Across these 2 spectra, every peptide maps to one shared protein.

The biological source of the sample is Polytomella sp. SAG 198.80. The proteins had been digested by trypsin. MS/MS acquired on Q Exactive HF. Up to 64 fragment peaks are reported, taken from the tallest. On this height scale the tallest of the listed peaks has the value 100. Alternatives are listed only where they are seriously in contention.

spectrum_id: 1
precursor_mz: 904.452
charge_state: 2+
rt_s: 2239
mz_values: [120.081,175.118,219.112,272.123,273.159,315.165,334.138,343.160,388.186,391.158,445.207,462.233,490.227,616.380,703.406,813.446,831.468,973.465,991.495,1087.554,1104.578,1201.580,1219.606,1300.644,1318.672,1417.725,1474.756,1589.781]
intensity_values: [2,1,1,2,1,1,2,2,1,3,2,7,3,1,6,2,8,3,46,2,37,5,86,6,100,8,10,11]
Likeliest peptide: FADGVVDIC[Carbamidomethyl]QSNTILR
P(correct): 99%
Ions assigned: {"120.081": "imm. F", "175.118": "y1", "219.112": "b2", "272.123": "internal DGV", "334.138": "b3", "343.160": "internal ADGV", "391.158": "b4", "462.233": "a5", "490.227": "b5", "616.380": "y5", "703.406": "y6", "813.446": "y7-H2O", "831.468": "y7", "991.495": "y8", "1087.554": "y9-NH3", "1104.578": "y9", "1219.606": "y10", "1318.672": "y11", "1474.756": "y13", "1589.781": "y14"}

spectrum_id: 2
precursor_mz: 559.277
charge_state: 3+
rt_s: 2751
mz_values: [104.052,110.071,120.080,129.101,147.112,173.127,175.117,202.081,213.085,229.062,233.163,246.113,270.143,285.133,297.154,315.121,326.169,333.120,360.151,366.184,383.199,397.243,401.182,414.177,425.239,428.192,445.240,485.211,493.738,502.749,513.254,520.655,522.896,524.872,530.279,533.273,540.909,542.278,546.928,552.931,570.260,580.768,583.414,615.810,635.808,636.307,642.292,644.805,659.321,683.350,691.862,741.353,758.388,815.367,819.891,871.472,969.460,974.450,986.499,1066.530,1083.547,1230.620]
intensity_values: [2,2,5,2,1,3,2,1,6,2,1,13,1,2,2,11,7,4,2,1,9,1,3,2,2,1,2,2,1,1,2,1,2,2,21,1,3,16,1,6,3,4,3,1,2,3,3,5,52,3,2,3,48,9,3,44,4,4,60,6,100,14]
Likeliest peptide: MNSIFPDLVEFHAR
P(correct): 99%
Ions assigned: {"104.052": "imm. M", "110.071": "imm. H", "120.080": "imm. F", "175.117": "y1", "202.081": "internal NS", "213.085": "internal PD", "229.062": "b2-NH3", "285.133": "internal FH", "326.169": "internal PDL", "333.120": "b3", "360.151": "internal FPD", "366.184": "y3-NH3", "414.177": "internal EFH", "425.239": "internal PDLV", "428.192": "b4-H2O", "445.240": "internal SIFP", "485.211": "internal EFHA", "513.254": "y4-NH3", "530.279": "y4", "533.273": "y9-H2O++", "542.278": "y9++", "615.810": "y10++", "642.292": "y5-NH3", "659.321": "y5", "758.388": "y6", "871.472": "y7", "986.499": "y8", "1066.530": "y9-NH3", "1083.547": "y9", "1230.620": "y10"}

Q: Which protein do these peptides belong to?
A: glutathione transferase (PPAR00522_LOCUS13798, A0A7S0V6R1, Polytomella parva).

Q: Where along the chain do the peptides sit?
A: FADGVVDICQSNTILR (54-69), MNSIFPDLVEFHAR (178-191).

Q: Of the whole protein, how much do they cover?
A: In residues: 30 of 217, or 14%.